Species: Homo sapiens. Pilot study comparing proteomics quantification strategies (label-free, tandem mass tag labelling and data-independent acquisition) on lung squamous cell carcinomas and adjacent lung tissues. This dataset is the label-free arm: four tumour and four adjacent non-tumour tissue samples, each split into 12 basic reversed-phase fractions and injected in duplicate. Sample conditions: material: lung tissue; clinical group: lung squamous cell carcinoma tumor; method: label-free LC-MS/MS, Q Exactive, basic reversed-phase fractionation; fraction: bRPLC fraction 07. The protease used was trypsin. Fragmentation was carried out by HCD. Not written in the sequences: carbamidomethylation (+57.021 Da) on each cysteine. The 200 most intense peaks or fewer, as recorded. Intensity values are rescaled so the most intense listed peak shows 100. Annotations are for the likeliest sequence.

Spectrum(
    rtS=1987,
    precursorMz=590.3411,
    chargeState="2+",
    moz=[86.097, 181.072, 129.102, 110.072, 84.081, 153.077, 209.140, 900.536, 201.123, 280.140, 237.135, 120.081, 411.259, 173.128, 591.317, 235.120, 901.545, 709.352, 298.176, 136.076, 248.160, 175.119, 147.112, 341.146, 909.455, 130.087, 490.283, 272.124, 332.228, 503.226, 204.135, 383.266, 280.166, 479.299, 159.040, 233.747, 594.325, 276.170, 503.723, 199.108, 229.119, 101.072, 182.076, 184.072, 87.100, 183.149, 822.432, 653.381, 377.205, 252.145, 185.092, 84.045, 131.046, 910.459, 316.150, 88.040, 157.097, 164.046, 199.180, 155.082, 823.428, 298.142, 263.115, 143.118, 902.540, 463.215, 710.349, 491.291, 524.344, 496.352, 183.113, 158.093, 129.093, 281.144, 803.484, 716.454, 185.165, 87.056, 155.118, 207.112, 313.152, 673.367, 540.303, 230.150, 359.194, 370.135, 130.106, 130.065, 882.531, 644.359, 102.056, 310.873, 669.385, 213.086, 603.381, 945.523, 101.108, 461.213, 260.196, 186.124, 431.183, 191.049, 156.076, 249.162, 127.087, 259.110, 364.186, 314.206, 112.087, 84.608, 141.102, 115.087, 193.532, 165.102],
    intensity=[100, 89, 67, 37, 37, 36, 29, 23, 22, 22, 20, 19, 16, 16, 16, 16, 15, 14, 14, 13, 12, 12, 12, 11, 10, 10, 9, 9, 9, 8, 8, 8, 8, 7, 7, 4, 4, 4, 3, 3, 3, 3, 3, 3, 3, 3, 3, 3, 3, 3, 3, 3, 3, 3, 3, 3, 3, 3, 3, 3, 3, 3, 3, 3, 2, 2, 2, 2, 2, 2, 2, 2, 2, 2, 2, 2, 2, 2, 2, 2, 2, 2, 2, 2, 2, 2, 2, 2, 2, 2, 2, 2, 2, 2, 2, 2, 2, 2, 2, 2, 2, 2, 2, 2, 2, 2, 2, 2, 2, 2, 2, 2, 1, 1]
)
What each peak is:
imm L/I: 86.097
b1: 181.072
y1-H2O: 129.102
imm H: 110.072
imm K-NH3: 84.081
a1: 153.077
y8: 900.536
internal-SL: 201.123
b2: 280.140
internal-PSLI: 411.259
internal-SL-CO: 173.128
y8 M+1: 901.545
internal-PSL: 298.176
y2: 248.160
y1: 147.112
y1-NH3: 130.087
y4: 490.283
internal-PSL-H2O: 280.166
b1 M+1: 182.076
imm L/I M+1: 87.100
internal-PSLILE: 653.381
y3: 377.205
a2: 252.145
internal-PS: 185.092
imm E-H2O: 84.045
internal-PS-CO: 157.097
y8 M+2: 902.540
y4 M+1: 491.291
internal-PSLIL: 524.344
internal-SL-H2O: 183.113
b2 M+1: 281.144
b7: 803.484
y6: 716.454
y2-H2O: 230.150
y3-H2O: 359.194
y1-H2O M+1: 130.106
y8-H2O: 882.531
imm E: 102.056
imm K: 101.108
y2 M+1: 249.162
internal-SLI: 314.206
Best candidate: [Carbamyl]-HVPSLILETK
Assignment confidence: 0.99
Molecular formula: C53H90N14O16 | Calculated monoisotopic mass: 1178.6659 Da | Mass error: +1.5 ppm | Intensity explained: 63% | Cleavages seen: 7 of 9 | Taxon: Homo sapiens | Stretches of unproven order: P3-S4